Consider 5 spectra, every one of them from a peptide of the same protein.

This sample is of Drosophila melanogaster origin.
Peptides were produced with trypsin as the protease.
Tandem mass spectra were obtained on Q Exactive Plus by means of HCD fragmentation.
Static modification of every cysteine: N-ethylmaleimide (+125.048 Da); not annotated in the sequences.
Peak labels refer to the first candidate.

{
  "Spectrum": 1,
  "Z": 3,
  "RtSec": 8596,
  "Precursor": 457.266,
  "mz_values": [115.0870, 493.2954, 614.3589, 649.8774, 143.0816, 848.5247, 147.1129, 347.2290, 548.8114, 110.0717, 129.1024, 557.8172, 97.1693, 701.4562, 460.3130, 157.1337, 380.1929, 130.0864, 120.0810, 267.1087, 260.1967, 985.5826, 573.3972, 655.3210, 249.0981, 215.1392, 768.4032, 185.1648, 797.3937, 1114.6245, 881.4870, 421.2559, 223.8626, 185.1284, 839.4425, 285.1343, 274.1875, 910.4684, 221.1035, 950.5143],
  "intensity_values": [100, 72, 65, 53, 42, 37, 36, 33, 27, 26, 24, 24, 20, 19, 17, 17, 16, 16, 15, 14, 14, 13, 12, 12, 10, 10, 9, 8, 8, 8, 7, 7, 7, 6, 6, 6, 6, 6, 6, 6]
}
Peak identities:
147.1129,y1
260.1967,y2
347.2290,y3
460.3130,y4
573.3972,y5
701.4562,y6
848.5247,y7
985.5826,y8
493.2954,y8^2
1114.6245,y9
557.8172,y9^2
614.3589,y10^2
649.8774,y11^2
143.0816,b2
797.3937,b7
129.1024,y1-H2O
130.0864,y1-NH3
548.8114,y9-H2O^2
115.0870,a2
157.1337,internal AI-CO
185.1284,internal AI
249.0981,internal EH-H2O
267.1087,internal EH
285.1343,internal HF
380.1929,internal IEH
110.0717,immonium H
120.0810,immonium F
Candidates, best first: {"AAIEHFQIISLK": "firm, 99%"}

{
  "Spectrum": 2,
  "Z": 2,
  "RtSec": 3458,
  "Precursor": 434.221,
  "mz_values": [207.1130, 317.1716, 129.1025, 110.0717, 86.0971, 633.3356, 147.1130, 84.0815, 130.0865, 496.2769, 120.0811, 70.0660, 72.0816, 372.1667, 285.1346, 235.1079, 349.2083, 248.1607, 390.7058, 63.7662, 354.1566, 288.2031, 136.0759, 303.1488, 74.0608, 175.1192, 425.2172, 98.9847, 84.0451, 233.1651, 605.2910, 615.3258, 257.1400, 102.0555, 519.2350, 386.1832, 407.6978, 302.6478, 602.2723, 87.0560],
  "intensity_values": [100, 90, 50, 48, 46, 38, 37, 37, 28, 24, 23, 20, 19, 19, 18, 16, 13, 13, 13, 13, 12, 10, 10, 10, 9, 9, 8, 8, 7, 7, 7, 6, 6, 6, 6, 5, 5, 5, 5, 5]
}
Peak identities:
147.1130,y1
248.1607,y2
349.2083,y3
496.2769,y4
633.3356,y5
317.1716,y5^2
390.7058,y6^2
235.1079,b2
372.1667,b3
519.2350,b4
129.1025,y1-H2O
130.0865,y1-NH3
615.3258,y5-H2O
354.1566,b3-H2O
602.2723,b5-H2O
207.1130,a2
425.2172,p-H2O^2
257.1400,internal FH-CO
285.1346,internal FH
386.1832,internal HFT
74.0608,immonium T
84.0815,immonium K-NH3
110.0717,immonium H
120.0811,immonium F
Candidates, best first: {"SFHFTTK": "firm, 99%"}

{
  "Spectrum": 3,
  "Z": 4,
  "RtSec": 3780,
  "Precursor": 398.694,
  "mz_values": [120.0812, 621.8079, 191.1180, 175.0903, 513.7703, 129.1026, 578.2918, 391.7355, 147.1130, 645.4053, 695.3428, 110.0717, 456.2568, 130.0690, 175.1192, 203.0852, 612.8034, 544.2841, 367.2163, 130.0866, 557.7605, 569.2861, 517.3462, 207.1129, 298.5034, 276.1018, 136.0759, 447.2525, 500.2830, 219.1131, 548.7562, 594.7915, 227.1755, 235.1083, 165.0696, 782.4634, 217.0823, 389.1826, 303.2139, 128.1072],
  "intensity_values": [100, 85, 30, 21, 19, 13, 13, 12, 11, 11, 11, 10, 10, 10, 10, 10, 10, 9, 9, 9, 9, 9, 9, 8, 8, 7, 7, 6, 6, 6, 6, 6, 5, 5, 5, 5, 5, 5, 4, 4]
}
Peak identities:
147.1130,y1
303.2139,y2
517.3462,y4
645.4053,y5
782.4634,y6
391.7355,y6^2
456.2568,y7^2
513.7703,y8^2
578.2918,y9^2
621.8079,y10^2
695.3428,y11^2
203.0852,b2
129.1026,y1-H2O
130.0866,y1-NH3
447.2525,y7-H2O^2
569.2861,y9-H2O^2
612.8034,y10-H2O^2
175.0903,a2
191.1180,internal AF-CO
207.1129,internal FS-CO
217.0823,internal SE
219.1131,internal AF
235.1083,internal FS
110.0717,immonium H
120.0812,immonium F
Candidates, best first: {"MAFSEDEHQTLRK": "firm, 99%"}

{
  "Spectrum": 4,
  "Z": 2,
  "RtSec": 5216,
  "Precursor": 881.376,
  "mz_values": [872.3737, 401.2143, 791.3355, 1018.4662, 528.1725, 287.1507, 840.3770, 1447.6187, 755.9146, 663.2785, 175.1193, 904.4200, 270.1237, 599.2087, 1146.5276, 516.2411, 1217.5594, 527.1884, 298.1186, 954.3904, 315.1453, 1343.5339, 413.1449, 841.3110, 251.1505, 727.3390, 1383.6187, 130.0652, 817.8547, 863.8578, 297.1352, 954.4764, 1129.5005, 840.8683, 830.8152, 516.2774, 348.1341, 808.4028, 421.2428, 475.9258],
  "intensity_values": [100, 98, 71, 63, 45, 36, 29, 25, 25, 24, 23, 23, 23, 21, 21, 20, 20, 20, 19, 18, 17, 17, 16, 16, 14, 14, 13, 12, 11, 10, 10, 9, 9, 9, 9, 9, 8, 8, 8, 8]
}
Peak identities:
175.1193,y1
401.2143,y3
516.2411,y4
663.2785,y5
791.3355,y6
904.4200,y7
1018.4662,y8
1146.5276,y9
1217.5594,y10
1447.6187,y12
315.1453,b2
727.3390,y6-CH4SO
1129.5005,y9-NH3
1383.6187,y12-CH4SO
297.1352,b2-H2O
298.1186,b2-NH3
413.1449,b3-NH3
527.1884,b4-H2O
528.1725,b4-NH3
599.2087,b5-NH3
841.3110,b7-NH3
954.3904,b8-NH3
1343.5339,b11-H2O
287.1507,a2
872.3737,p-H2O^2
Candidates, best first: {"QWDDAQNIQM(ox)DPER": "firm, 99%"}

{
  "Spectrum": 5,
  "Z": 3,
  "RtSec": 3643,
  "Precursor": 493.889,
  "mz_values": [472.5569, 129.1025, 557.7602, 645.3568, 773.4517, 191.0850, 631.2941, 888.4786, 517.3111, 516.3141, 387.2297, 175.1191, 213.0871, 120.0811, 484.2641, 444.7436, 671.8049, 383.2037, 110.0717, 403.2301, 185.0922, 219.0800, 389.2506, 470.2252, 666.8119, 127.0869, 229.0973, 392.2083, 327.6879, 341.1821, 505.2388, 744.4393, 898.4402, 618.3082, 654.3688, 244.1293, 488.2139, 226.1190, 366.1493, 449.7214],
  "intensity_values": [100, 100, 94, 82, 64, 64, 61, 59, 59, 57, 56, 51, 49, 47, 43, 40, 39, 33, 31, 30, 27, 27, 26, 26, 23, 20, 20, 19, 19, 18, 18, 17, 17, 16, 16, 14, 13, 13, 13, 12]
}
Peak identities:
175.1191,y1
389.2506,y3
517.3111,y4
654.3688,y5
327.6879,y5^2
392.2083,y6^2
898.4402,y7
449.7214,y7^2
557.7602,y9^2
631.2941,y10^2
666.8119,y11^2
219.0800,b2
366.1493,b3
383.2037,y6-H2O^2
505.2388,y8-H2O^2
191.0850,a2
472.5569,p-CH4SO^3
488.2139,p-NH3^3
110.0717,immonium H
120.0811,immonium F
Candidates, best first: {"M(ox)AFSEDEHQTLR": "firm, 99%"}

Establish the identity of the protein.
Golgi complex-localized glycoprotein 1, isoform B (Glg1, M9PIG4).

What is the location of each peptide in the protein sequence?
QWDDAQNIQMDPER (498-511), MAFSEDEHQTLR (522-533), MAFSEDEHQTLRK (522-534), AAIEHFQIISLK (660-671), SFHFTTK (672-678).

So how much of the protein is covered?
Coverage: 46 of 1107 residues, 4%.